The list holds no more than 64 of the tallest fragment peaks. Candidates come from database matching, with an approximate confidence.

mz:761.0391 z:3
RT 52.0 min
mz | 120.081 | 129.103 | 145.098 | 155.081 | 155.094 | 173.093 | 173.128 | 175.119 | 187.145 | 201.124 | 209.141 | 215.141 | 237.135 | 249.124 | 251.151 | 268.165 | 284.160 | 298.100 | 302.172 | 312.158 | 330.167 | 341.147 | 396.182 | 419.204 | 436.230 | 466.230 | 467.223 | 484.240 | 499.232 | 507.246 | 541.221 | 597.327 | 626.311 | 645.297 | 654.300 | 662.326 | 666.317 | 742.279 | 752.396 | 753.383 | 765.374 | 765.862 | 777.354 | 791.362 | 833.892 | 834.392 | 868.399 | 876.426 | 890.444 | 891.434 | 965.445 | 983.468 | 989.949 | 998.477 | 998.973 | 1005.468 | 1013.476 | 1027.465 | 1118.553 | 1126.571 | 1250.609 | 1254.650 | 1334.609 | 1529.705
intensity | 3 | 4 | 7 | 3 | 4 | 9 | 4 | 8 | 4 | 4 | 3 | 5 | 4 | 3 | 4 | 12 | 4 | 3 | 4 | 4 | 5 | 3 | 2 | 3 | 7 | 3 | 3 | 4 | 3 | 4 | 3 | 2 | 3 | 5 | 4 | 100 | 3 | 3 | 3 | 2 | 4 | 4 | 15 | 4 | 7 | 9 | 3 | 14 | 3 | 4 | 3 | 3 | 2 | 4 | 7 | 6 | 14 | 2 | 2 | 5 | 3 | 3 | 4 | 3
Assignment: ATLSELHC[+57.0215]DKLHVDPENFR 99%
PTMs: carbamidomethylation on C8
Intensity explained: 84%
Cleavages seen: 13 of 18
Fragment matches:
imm F 120.08
a(2) 145.10
b(2)-H2O 155.08
b(2) 173.09
int. LS-CO 173.13
y(1) 175.12
int. TL-CO 187.15
int. LS 201.12
int. HV-CO 209.14
int. TL 215.14
int. HV 237.14
int. LH 251.15
b(3)-H2O 268.17
int. TLS-H2O 284.16
int. HC[+57.0215] 298.10
int. TLS 302.17
int. VDP 312.16
int. LSE 330.17
int. PEN 341.15
y(3)-NH3 419.20
y(3) 436.23
int. SELH 467.22
b(5)-H2O 484.24
y(8)++ 507.25
int. HC[+57.0215]DK 541.22
b(6)-H2O 597.33
b(11)-NH3++ 626.31
y(5)-NH3 645.30
y(5) 662.33
b(7) 752.40
y(12)++ 765.37
y(6) 777.35
y(13)++ 833.89
y(13)++ M+1 834.39
y(7) 876.43
y(14)++ 890.44
y(16)-NH3++ 989.95
y(16)++ 998.48
y(16)++ M+1 998.97
y(8) 1013.48
b(9) 1027.47
y(9) 1126.57
b(11)-H2O 1250.61
y(10) 1254.65
y(12) 1529.71

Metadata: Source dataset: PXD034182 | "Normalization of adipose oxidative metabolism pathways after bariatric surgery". Sample: Homo sapiens. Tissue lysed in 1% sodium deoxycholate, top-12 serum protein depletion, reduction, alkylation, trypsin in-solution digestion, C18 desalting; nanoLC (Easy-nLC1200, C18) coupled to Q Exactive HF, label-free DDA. Recorded for this sample: material: subcutaneous abdominal adipose tissue; clinical group: morbid obesity; time: baseline (at surgery). Digest: trypsin. Data were collected with HCD fragmentation on Q Exactive HF.